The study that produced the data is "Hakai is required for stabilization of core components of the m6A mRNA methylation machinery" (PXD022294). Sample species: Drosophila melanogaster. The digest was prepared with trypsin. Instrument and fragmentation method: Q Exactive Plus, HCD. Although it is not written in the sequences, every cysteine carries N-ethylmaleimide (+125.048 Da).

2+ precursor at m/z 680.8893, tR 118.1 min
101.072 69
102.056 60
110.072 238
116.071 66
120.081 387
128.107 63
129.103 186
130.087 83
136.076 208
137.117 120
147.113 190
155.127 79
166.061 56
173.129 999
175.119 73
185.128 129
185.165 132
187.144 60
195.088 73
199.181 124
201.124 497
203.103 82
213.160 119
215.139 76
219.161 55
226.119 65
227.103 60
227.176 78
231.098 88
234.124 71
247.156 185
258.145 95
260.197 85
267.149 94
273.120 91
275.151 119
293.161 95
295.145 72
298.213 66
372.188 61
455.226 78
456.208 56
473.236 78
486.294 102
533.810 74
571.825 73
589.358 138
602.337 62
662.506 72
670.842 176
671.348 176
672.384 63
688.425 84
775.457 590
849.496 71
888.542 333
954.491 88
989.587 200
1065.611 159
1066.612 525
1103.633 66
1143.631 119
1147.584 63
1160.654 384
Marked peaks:
147.113  y1+
260.197  y2+
589.358  y5+
688.425  y6+
775.457  y7+
888.542  y8+
989.587  y9+
1103.633  y10+
1160.654  y11+
201.124  b2+
258.145  b3+
372.188  b4+
473.236  b5+
129.103  y1-H2O+
130.087  y1-NH3+
486.294  y9-H2O++
1143.631  y11-NH3+
571.825  y11-H2O++
455.226  b5-H2O+
456.208  b5-NH3+
173.129  a2+
187.144  int(TI-CO)
199.181  int(LL-CO)
215.139  int(TI)
227.176  int(LL)
273.120  int(GNT)
102.056  imm E
Putative peptide: SLGNTISVSELLK
Confidence in the match: 99%
Close rivals: none close
Modified residues: none
Monoisotopic mass: 1359.7609 Da
Error: +2.3 ppm
Backbone bonds with an ion: 9 of 12
Taxon: Drosophila melanogaster
Observed mass: 1359.764 Da
Stretches of unproven order: S1-L2, S9-L11